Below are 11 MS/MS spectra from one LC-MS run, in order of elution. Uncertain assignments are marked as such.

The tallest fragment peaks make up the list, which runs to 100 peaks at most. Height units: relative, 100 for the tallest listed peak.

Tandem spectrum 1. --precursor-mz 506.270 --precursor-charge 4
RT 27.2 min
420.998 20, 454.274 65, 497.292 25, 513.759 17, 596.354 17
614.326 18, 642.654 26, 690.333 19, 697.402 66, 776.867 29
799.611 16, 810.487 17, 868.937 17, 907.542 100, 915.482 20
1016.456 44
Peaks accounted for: [(596.354, "y5"), (697.402, "y6"), (810.487, "y7"), (907.542, "y8"), (454.274, "y8^2"), (1016.456, "b9")]
Candidate: LKDQEADSEVPITVNHVK
Estimated probability: 90%

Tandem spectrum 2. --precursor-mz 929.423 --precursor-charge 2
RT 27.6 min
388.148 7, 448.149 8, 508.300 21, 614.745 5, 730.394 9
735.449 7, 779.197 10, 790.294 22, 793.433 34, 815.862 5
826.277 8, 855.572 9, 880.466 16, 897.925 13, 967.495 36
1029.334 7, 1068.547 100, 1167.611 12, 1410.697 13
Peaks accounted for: [(508.300, "y4"), (793.433, "y7"), (880.466, "y8"), (967.495, "y9"), (1068.547, "y10"), (1167.611, "y11"), (1410.697, "y13"), (790.294, "b6")]
Candidate: (ac)-M(ox)EEENVTSSPSTPVHR
Estimated probability: 90%

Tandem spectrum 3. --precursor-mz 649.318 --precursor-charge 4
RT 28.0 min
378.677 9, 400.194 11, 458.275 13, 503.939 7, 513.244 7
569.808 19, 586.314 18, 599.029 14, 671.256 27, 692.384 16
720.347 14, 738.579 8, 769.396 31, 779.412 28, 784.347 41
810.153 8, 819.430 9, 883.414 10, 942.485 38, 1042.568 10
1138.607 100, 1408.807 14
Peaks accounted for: [(458.275, "y4"), (692.384, "y6"), (942.485, "y8"), (1138.607, "y10"), (569.808, "y10^2"), (769.396, "y14^2"), (671.256, "b7"), (784.347, "b8"), (883.414, "b9"), (720.347, "b8-CH4SO")]
Candidate: GGHNASM(ox)IVSSPSTNPVYSPHPSVR
Estimated probability: 90%

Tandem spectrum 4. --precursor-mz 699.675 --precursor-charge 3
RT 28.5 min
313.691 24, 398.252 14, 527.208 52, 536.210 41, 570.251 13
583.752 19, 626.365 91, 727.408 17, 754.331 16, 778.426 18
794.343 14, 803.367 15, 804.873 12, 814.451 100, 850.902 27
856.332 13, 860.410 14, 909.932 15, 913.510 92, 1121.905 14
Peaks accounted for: [(626.365, "y6"), (313.691, "y6^2"), (727.408, "y7"), (814.451, "y8"), (913.510, "y9"), (856.332, "b8"), (536.210, "b10^2"), (527.208, "b10-H2O^2"), (583.752, "b11-H2O^2")]
Candidate: THPDNGSM(ox)NTLVSTPPGSLR
Estimated probability: 90%

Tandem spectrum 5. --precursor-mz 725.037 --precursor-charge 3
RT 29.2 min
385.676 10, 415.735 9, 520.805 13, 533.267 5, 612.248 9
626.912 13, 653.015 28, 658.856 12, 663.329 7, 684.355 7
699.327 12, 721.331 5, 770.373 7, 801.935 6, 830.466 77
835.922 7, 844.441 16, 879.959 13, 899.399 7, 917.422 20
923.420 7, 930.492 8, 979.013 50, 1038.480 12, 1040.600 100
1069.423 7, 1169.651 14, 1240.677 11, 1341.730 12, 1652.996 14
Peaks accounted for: [(830.466, "y7"), (415.735, "y7^2"), (1040.600, "y9"), (520.805, "y9^2"), (1169.651, "y10"), (1240.677, "y11"), (1341.730, "y12"), (844.441, "y16^2"), (879.959, "y17^2"), (930.492, "y18^2"), (979.013, "y19^2"), (653.015, "y19^3"), (835.922, "y16-NH3^2"), (684.355, "internal PTDKLE")]
Candidate: SEPTASASTTAEPLPTDKLEK
Estimated probability: 90%

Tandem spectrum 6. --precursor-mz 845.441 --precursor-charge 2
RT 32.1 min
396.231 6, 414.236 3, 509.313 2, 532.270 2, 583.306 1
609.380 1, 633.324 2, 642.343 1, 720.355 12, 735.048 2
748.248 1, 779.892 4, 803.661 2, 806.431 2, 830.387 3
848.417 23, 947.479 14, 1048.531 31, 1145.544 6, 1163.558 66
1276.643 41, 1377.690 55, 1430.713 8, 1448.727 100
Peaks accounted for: [(532.270, "y4"), (633.324, "y5"), (720.355, "y6"), (848.417, "y7"), (947.479, "y8"), (1048.531, "y9"), (1163.558, "y10"), (1276.643, "y11"), (1377.690, "y12"), (1448.727, "y13"), (414.236, "b4"), (642.343, "b6"), (1145.544, "y10-H2O"), (1430.713, "y13-H2O"), (779.892, "y14-H2O^2"), (509.313, "b5-H2O")]
Candidate: LQATLDTVQSTEEVR
Estimated probability: 99%

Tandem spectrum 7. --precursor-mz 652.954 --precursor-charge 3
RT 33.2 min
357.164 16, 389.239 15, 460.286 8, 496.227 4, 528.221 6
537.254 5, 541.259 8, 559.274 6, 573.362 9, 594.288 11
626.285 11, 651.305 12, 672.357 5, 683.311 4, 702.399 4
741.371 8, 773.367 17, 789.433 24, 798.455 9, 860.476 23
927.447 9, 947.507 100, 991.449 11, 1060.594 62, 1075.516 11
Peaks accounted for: [(528.221, "y9^2"), (626.285, "y11^2"), (683.311, "y12^2"), (496.227, "y9-CH4SO^2"), (594.288, "y11-CH4SO^2"), (651.305, "y12-CH4SO^2")]
Candidate: MTDPFNPVHM(ox)M(ox)SFSGAR
Estimated probability: 60%
Runners-up: something unlisted 40%

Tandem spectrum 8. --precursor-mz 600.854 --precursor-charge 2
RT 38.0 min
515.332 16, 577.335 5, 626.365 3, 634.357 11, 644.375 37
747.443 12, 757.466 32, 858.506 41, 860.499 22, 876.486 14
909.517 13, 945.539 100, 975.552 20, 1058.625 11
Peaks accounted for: [(515.332, "y5"), (644.375, "y6"), (757.466, "y7"), (858.506, "y8"), (945.539, "y9"), (1058.625, "y10"), (626.365, "y6-H2O")]
Candidate: AAISTLEVLAGR
Estimated probability: 99%

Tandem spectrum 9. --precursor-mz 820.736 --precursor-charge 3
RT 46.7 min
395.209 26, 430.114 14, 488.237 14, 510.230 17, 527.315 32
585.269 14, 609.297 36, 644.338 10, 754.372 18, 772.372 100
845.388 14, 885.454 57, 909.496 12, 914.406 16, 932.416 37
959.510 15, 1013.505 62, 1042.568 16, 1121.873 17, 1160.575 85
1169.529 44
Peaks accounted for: [(395.209, "y3"), (510.230, "y4"), (609.297, "y5"), (772.372, "y6"), (885.454, "y7"), (1013.505, "y8"), (1160.575, "y9"), (845.388, "b9"), (932.416, "b10"), (914.406, "b10-H2O"), (1169.529, "b13-H2O"), (644.338, "internal PASLFQ")]
Candidate: ALGM(ox)AGQEASPASLFQLYVDYGR
Estimated probability: 90%

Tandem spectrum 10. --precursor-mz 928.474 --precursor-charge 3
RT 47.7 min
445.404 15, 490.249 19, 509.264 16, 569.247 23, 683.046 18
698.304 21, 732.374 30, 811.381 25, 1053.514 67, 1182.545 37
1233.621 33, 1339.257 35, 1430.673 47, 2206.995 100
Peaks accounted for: [(569.247, "y5"), (698.304, "y6"), (811.381, "y7"), (1053.514, "y9"), (1182.545, "y10"), (1430.673, "y12"), (732.374, "b7")]
Candidate: LTITSTDLPSPVQTFELEIEGDSYK
Estimated probability: 90%

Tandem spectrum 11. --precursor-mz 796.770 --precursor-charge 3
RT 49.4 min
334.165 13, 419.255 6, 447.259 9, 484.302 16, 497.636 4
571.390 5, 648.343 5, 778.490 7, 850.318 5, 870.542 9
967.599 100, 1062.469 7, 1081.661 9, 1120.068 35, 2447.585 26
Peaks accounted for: [(571.390, "y5"), (870.542, "y8"), (967.599, "y9"), (484.302, "y9^2"), (1062.469, "b10")]
Candidate: VLVSEEGM(ox)SNVFLPGELIGLLR
Estimated probability: 60%
Runners-up: something unlisted 40%

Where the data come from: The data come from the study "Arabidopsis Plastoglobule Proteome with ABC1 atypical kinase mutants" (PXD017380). Sample origin: Arabidopsis thaliana. Proteins were proteolysed with trypsin. Instrument | Q Exactive.